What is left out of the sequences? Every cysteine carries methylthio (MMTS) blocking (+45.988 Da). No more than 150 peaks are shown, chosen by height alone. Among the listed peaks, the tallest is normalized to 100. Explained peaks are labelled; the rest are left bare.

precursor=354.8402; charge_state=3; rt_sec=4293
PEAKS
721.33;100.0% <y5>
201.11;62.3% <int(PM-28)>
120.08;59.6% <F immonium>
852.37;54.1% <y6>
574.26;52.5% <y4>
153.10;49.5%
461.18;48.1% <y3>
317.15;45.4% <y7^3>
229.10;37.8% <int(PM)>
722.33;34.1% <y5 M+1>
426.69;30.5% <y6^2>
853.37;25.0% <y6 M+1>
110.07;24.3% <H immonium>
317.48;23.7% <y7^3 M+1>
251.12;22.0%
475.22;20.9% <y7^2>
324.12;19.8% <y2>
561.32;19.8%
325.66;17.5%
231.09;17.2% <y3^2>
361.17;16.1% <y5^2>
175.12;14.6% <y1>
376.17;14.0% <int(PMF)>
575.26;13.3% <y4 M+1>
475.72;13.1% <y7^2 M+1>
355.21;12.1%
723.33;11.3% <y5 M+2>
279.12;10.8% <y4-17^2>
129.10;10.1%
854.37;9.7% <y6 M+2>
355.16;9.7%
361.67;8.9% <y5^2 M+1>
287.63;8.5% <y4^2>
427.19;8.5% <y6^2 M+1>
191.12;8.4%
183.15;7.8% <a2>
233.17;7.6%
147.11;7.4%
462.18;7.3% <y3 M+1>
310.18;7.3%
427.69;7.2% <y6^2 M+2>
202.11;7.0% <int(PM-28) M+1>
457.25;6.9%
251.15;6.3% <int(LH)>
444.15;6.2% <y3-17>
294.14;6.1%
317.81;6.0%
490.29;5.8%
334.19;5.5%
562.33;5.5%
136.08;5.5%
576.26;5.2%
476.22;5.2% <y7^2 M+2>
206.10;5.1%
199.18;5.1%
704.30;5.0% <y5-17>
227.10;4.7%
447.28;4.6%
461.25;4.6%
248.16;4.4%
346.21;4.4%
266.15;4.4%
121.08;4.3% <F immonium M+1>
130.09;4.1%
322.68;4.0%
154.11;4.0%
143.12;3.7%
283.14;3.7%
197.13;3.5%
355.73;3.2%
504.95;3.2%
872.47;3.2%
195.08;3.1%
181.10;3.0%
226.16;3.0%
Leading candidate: LPMFLHCR
Est. probability: 99%
Elemental formula: C47H75N13O9S3 | Organism: Rattus norvegicus | Neutral mass: 1061.499 Da

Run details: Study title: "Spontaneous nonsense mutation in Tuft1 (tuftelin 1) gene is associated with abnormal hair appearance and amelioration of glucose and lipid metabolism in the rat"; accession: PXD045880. The sample was sourced from Rattus norvegicus. The protease here was trypsin. Instrument used: Orbitrap Exploris 480. Fragmentation used: HCD.